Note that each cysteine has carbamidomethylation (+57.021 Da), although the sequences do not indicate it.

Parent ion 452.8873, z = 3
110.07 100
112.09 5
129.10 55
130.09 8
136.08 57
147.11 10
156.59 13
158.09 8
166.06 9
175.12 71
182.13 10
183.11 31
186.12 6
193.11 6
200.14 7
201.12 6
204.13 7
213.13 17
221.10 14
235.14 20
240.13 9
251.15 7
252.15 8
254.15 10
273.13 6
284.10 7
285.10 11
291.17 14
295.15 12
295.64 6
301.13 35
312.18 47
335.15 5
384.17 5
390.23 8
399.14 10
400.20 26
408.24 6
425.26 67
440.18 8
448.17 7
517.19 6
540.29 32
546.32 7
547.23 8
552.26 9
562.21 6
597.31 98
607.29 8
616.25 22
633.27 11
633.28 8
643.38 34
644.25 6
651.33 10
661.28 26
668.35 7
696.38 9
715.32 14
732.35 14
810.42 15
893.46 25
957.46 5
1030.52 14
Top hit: VYHM(ox)NVGDIHR
P(correct): 99%
Chemical formula: C58H89N19O17S | Theoretical neutral mass: 1355.6405 Da | Cleavages seen: 8 of 10 | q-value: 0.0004 | Precursor neutral mass: 1355.640 Da
Ions assigned: 110.07: imm(H), 112.09: imm(R-17), 136.08: imm(Y), 156.59: y(2)^2+, 158.09: y(1)-17, 175.12: y(1), 213.13: y(3)^2+, 235.14: a(2), 251.15: int IH, 273.13: int YH-28, 285.10: int HM(ox), 295.15: y(2)-17, 301.13: int YH, 312.18: y(2), 399.14: int HM(ox)N, 400.20: b(3), 408.24: y(3)-17, 425.26: y(3), 448.17: int YHM(ox), 540.29: y(4), 547.23: b(4), 562.21: int YHM(ox)N, 597.31: y(5), 633.28: a(5), 644.25: b(5)-17, 661.28: b(5), 696.38: y(6), 810.42: y(7), 893.46: y(8)-64, 957.46: y(8), 1030.52: y(9)-64

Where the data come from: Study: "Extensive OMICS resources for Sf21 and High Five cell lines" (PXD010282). Species listed for the study: Spodoptera frugiperda and Trichoplusia ni. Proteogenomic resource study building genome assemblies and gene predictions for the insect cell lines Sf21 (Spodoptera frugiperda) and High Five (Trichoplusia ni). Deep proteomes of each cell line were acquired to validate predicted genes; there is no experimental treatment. Recorded for this sample: strain: Sf21; material: cells; extract: tryptic peptides, high pH reversed-phase prefractionated; method: MaxQuant Andromeda peak list, HCD FTMS. The digestion used trypsin. These are deconvoluted peaks, so an ion of higher charge, the precursor included, can appear at its 1+ m/z.